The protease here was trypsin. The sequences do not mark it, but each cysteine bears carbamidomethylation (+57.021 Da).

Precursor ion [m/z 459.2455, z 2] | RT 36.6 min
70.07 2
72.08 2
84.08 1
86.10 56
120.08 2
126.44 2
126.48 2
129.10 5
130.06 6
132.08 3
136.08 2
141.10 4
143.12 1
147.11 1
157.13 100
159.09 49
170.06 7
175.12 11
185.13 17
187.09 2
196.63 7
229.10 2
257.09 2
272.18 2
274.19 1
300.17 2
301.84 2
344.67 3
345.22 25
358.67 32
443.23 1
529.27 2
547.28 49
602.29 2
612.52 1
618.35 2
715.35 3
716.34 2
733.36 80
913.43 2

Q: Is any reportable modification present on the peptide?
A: The answer is no.

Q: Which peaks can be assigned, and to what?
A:
- y1 +R, 175.12
- y2 +V, 274.19
- y3 +A, 345.22
- y5 +SD, 547.28
- y6 +W, 733.36
- b2 +AI, 185.13
- y4-NH3, 443.23
- y5-H2O, 529.27
- y6-H2O, 715.35
- y6-NH3, 716.34
- y6-NH3^2, 358.67
- a2, 157.13
- int(IW-CO), 272.18
- int(IW), 300.17
- imm V, 72.08
- imm L/I, 86.10
- imm W, 159.09

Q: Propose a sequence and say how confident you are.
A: AIWSDAVR (99%)

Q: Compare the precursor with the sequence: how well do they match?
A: The calculated m/z equals 459.2456; accordingly, the error equals -0.2 ppm.

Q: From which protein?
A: Aminoglycoside phosphotransferase domain-containing protein (SMACR_00446, A0A8S8ZSL1), residues 131 to 138.

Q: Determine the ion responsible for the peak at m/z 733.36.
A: The m/z 733.36 peak is y6, meaning the last 6 residues (WSDAVR), charge 1+.

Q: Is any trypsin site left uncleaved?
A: Zero.